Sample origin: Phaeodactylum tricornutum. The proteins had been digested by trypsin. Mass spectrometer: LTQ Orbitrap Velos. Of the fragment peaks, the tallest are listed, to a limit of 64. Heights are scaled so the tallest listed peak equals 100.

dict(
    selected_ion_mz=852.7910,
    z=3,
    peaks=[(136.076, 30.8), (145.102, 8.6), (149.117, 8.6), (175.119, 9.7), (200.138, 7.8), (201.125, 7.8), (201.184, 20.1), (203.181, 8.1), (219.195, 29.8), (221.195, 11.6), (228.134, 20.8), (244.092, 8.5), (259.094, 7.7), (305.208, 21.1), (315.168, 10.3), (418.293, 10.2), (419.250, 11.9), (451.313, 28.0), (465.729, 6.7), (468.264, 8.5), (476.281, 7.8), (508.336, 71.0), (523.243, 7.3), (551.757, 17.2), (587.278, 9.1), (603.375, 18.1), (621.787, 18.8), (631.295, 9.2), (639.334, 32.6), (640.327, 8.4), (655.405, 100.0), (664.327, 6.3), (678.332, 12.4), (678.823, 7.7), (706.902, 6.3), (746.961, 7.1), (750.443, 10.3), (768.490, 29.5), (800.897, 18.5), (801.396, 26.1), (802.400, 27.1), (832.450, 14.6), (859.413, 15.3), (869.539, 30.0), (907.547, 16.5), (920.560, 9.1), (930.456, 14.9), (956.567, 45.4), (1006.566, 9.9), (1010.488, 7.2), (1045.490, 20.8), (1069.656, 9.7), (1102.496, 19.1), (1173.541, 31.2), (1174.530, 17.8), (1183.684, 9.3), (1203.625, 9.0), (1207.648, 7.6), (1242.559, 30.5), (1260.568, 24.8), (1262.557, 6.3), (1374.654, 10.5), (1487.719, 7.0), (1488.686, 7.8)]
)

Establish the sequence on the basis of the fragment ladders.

From precursor m/z 852.7910 and charge 3+, the neutral mass comes to 2555.351 Da.

y-ion series, C-terminus onward, starting at 19.018 (water plus a proton):
y1 451.313: +432.295 = K(+304.21)
y2 508.336: +57.023 = G
y3 655.405: +147.069 = F
y4 768.490: +113.085 = L/I
y5 869.539: +101.049 = T
y6 956.567: +87.028 = S
y7 1069.656: +113.089 = L/I
y8 1183.684: +114.028 = N
What is left from the last y ion to MH+: 1372.67 = an unassigned stretch

b fragments, read from the N-terminus, starting with one proton (1.007):
b1 419.250: +418.243 = N with the terminal +304.21
b2 476.281: +57.031 = G
b3 639.334: +163.053 = Y
b4 802.400: +163.066 = Y
b5 859.413: +57.013 = G
b6 930.456: +71.043 = A
b7 1045.490: +115.034 = D
b8 1102.496: +57.006 = G
b9 1173.541: +71.045 = A
b10 1260.568: +87.027 = S

Given the precursor mass, the b ion at 1260.568 and the y ion at 1183.684 break bonds that are 113.11 apart: L/I

Peptide matched to the spectrum: [+304.2054]-NGYYGADGASLNLSTLFGK[+304.2054], computed mass 2555.348 Da. Caveat: nothing in these steps tells L from I.

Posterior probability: 0.99
Peak labels: 655.41: y3; 508.34: y2; 956.57: y6; 639.33: b3; 1173.54: b9; 136.08: immonium Y; 1242.56: b10-H2O; 869.54: y5; 768.49: y4; 451.31: y1; 802.40: b4; 1260.57: b10; 1045.49: b7; 228.13: int LN; 1102.50: b8; 859.41: b5; 930.46: b6; 419.25: b1; 1069.66: y7; 1183.68: y8; 244.09: int GAD; 476.28: b2; 200.14: int LN-CO; 1487.72: b12